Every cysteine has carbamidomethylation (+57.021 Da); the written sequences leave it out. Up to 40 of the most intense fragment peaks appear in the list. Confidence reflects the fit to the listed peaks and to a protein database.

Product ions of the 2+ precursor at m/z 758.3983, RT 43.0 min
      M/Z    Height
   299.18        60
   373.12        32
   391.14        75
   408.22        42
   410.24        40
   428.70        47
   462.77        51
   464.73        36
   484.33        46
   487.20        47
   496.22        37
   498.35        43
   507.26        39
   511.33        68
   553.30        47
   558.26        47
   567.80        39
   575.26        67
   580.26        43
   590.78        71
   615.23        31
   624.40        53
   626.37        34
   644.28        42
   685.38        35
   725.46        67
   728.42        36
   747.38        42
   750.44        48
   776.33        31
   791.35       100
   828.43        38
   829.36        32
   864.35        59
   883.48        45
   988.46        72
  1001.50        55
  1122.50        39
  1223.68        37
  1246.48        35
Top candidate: VLGGAILTSEAINEE (confidence 0.55) or something unlisted (confidence 0.45)
Fragment assignments: y_3 391.14; y_4-NH3 487.20; b_6 511.33; y_5 575.26; b_7 624.40; b_8 725.46; y_7 791.35; y_9-NH3 988.46

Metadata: Species of origin: Caulobacter vibrioides NA1000. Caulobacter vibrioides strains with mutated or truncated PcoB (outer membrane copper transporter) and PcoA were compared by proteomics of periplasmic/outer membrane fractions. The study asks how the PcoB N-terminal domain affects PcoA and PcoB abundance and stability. Conditions of this sample: strain: NA1000; medium: PYE. Protease: trypsin. Spectrometer: timsTOF Pro.